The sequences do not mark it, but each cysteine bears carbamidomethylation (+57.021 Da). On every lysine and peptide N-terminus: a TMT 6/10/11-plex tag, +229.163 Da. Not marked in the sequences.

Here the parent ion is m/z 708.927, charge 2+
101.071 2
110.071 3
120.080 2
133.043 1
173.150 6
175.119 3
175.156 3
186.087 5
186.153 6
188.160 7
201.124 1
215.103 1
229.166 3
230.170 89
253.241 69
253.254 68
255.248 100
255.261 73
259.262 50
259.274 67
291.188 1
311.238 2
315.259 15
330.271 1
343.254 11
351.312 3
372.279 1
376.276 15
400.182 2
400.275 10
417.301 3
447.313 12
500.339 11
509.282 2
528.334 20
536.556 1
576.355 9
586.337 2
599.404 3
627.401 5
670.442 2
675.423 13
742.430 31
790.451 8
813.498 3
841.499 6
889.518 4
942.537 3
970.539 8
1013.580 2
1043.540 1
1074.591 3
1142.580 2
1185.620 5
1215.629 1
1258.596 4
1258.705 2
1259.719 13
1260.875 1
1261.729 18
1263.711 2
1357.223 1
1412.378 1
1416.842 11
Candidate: LGQVDVEAK [99%]
PTMs: only the fixed ones
Bond coverage: 8 of 8
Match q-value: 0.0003
Source protein: Small subunit ribosomal protein S9 (MGAL_10B039509, A0A8B6GJM3)
Residues whose order the peaks leave open: none
Annotation: 230.170 (cleaved tag); 742.430 (b5); 528.334 (b3); 376.276 (y1); 315.259 (a1); 675.423 (y4); 447.313 (y2); 1416.842 (precursor); 343.254 (b1); 500.339 (a3); 400.275 (b2); 576.355 (y3); 970.539 (b7); 790.451 (y5); 841.499 (b6); 627.401 (b4); 889.518 (y6); 1074.591 (y8); 599.404 (a4); 813.498 (a6); 101.071 (imm Q); 400.182 (GQVD internal); 372.279 (a2)

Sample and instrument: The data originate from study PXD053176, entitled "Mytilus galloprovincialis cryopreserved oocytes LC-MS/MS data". Sample from Mytilus galloprovincialis. Sample conditions: material: oocytes; multiplexed conditions: seawater control, DMSO 1.5 M, ethylene glycol 1.5 M, each cryoprotectant with flash freezing or monitored slow freezing; fraction: 4. The proteins were cleaved with trypsin. Data were collected on LTQ Orbitrap Elite.